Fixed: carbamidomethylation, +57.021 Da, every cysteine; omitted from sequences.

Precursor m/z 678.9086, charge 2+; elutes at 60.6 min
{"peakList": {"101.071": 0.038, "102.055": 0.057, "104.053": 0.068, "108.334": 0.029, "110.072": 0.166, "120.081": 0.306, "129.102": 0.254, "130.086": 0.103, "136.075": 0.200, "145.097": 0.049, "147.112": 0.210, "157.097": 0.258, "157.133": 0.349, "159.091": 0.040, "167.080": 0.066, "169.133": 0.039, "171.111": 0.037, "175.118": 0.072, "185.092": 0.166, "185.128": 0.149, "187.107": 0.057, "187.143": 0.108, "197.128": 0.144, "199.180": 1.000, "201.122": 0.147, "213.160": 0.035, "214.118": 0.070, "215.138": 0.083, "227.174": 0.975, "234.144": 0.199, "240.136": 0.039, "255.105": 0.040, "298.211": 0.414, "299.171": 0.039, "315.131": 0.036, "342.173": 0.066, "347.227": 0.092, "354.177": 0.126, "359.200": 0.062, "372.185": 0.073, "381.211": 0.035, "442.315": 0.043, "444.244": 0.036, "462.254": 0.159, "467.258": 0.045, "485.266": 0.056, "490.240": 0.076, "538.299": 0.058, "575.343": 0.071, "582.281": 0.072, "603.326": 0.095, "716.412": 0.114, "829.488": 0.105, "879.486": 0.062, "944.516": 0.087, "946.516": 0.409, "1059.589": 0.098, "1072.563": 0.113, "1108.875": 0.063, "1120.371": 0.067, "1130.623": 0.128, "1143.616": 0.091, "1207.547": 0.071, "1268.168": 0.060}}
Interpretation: IIAIGGGTVIDISK
Confidence: 99%
PTMs: none
Elemental formula: C61H109N15O19
Calculated mass: 1355.8024 Da
Error: +0.2 ppm
Backbone bonds with an ion: 7 of 13
What each peak is: {"y1-H2O": 129.102, "y1-NH3": 130.086, "y1": 147.112, "internal IA-CO": 157.133, "internal IG": 171.111, "internal IA": 185.128, "a2": 199.180, "internal TV": 201.122, "internal VI": 213.160, "b2": 227.174, "y2": 234.144, "b3": 298.211, "internal AIGG": 299.171, "y3": 347.227, "y4-H2O": 444.244, "y4": 462.254, "y10": 946.516, "y11": 1059.589}

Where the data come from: The sample: material: cell pellet. The proteins underwent trypsin digestion. The measurements were made on Q Exactive.